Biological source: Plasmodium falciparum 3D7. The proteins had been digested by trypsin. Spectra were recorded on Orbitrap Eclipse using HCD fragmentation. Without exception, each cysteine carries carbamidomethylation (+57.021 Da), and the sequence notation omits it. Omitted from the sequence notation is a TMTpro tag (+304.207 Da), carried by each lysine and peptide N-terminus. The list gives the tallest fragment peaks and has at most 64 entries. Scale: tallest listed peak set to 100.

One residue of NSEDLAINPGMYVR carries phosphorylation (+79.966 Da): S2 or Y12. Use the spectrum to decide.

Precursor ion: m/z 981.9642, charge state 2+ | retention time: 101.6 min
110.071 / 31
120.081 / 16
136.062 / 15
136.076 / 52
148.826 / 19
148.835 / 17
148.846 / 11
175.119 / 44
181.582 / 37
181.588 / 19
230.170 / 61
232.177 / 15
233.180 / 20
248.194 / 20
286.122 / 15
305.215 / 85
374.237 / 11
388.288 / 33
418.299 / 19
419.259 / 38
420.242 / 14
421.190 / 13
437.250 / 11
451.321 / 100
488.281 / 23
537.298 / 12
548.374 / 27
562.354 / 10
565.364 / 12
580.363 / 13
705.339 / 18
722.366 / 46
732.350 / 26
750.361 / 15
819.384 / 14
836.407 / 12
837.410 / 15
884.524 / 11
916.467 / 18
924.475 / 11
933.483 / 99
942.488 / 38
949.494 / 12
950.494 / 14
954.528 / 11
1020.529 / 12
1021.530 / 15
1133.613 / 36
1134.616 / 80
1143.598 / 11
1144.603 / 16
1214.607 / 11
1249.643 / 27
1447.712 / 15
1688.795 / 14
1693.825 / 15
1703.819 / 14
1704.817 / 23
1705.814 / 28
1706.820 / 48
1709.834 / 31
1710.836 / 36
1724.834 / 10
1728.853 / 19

Evidence: y6 at 722.366, y7 at 836.407 and y10 at 1133.613. Fits S2. Does not fit Y12. S2 is the site: NS[Phospho]EDLAINPGMYVR.

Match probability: 90%
Fragment matches:
136.076  imm(Y)
175.119  y1
286.122  int(PGM)
305.215  tag ion
419.259  b1
437.250  y3
488.281  b2-98
705.339  y6-17
722.366  y6
732.350  b4-98
819.384  y7-17
836.407  y7
916.467  b6-98
949.494  y8
1020.529  y9
1133.613  y10
1143.598  b8-98
1144.603  b8-98+i